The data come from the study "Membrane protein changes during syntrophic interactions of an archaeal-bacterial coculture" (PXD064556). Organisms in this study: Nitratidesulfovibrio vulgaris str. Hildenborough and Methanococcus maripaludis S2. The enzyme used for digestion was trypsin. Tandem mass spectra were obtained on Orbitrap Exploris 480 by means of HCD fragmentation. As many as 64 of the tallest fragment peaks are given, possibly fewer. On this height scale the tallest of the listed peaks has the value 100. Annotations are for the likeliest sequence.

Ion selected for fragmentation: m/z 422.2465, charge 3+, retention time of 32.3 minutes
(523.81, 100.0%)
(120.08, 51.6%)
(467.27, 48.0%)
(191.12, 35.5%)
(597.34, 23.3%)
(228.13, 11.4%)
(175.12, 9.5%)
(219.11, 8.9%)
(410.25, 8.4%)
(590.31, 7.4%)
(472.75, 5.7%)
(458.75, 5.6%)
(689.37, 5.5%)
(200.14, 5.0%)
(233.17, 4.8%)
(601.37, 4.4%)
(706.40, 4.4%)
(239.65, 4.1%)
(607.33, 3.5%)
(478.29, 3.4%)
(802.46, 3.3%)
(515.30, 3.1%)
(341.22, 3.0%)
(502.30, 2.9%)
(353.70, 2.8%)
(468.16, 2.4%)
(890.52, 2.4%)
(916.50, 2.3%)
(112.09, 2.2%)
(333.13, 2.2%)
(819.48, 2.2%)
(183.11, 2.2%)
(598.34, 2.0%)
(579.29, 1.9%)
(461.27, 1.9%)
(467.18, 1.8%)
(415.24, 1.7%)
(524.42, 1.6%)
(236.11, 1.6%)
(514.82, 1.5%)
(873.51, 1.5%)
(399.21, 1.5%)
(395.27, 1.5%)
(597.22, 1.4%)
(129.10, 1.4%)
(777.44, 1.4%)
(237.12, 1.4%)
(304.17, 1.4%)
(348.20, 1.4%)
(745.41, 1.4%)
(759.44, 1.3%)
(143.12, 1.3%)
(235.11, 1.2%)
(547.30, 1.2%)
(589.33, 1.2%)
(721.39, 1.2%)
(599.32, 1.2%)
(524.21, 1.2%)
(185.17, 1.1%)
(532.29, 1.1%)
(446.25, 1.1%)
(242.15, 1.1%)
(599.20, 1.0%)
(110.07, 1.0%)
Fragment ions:
175.12: y1
478.29: y3
239.65: y3²⁺
304.17: y4²⁺
706.40: y5
353.70: y5²⁺
819.48: y6
410.25: y6²⁺
467.27: y7²⁺
523.81: y8²⁺
597.34: y9²⁺
219.11: b2
461.27: y3-NH3
589.33: y4-H2O
590.31: y4-NH3
689.37: y5-NH3
802.46: y6-NH3
458.75: y7-NH3²⁺
515.30: y8-NH3²⁺
916.50: b8-H2O
191.12: a2
200.14: internal LN-CO
228.13: internal LN
341.22: internal LNL
112.09: immonium R-NH3
120.08: immonium F
Best candidate: AFLNLVEFRR
Confidence: 0.99
Modified residues: none
Calculated mass: 1263.7088 Da
Intensity explained: 83%
Cleavages seen: 8 of 9
From protein: Acetyltransferase, GNAT family (DVU_2970, Q726Y6)
Protein positions: 444-453
Measured neutral mass: 1263.718 Da
Order not shown by the fragments: F8-R9